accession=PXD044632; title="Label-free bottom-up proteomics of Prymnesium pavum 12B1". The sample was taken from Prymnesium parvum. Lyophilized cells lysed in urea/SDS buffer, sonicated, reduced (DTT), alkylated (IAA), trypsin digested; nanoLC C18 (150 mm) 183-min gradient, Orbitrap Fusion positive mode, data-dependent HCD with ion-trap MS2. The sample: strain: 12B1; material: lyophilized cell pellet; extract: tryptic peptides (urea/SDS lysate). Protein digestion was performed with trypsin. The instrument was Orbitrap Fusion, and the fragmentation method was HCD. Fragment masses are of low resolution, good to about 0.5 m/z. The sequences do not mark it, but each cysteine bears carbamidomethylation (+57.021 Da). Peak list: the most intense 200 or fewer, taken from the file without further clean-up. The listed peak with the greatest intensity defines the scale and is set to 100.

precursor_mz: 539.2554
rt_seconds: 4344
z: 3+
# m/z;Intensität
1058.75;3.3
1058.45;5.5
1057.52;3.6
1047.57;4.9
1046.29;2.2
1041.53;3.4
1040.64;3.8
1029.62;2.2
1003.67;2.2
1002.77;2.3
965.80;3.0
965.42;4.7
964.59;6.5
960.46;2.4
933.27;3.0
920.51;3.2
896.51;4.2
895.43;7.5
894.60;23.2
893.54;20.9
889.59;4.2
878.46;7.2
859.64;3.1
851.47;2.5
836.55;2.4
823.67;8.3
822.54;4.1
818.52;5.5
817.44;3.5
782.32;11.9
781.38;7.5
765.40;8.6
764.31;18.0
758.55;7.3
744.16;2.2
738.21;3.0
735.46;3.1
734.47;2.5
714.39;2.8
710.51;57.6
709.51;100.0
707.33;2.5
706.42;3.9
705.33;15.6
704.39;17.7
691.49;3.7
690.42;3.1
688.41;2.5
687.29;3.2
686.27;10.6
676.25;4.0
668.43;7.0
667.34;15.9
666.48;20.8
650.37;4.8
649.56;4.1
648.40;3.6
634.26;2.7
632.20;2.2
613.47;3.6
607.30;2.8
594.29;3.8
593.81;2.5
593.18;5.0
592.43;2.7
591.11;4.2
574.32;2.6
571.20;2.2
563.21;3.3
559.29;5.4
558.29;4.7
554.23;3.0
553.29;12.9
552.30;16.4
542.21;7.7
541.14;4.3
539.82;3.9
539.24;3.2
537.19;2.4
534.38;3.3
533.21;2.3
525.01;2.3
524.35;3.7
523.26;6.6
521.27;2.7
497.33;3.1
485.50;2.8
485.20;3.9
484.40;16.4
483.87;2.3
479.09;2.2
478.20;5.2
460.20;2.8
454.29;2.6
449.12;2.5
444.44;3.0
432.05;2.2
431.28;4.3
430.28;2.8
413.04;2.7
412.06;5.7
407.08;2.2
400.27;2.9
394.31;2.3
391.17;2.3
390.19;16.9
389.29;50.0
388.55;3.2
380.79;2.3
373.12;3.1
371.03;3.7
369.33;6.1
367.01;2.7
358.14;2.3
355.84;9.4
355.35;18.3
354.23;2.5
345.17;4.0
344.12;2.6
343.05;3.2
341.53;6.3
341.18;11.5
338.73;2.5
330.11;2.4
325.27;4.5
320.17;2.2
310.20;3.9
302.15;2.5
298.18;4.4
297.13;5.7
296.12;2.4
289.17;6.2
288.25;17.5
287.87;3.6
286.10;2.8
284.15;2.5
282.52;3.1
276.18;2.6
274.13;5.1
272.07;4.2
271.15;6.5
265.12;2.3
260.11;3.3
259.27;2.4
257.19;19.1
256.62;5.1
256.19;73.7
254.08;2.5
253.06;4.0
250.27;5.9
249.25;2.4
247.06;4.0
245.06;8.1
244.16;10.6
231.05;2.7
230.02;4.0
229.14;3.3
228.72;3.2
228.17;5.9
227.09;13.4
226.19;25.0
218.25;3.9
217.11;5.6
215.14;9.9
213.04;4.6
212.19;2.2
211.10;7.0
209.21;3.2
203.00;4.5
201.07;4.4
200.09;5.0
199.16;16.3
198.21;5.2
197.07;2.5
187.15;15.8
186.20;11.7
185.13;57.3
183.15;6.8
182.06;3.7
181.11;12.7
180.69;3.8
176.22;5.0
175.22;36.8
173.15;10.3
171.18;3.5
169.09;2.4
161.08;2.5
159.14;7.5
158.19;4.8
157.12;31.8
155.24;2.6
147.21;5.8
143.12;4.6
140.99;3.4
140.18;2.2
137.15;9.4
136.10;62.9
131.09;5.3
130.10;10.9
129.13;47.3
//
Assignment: EDADKYLDNYTIR
Posterior probability: 0.99
Modifications: none
Molecular formula: C70H106N18O26
Calculated mass: 1614.7526 Da
Matched intensity: 20%
Backbone bonds with an ion: 9 of 12
Protein match: Histidine kinase/HSP90-like ATPase domain-containing protein (AB1Y20_002618, A0AB34JB56)
Order taken from the database: E1-D2, A3-D4, L7-D8
Peak identities:
* 136.10 = Y immonium
* 389.29 = y3
* 175.22 = y1
* 157.12 = y1-H2O
* 894.60 = y7
* 666.48 = y5
* 704.39 = b6-H2O
* 288.25 = y2
* 390.19 = y3+i
* 552.30 = y4
* 686.27 = y11^2
* 895.43 = y7+i
* 559.29 = b5
* 431.28 = b4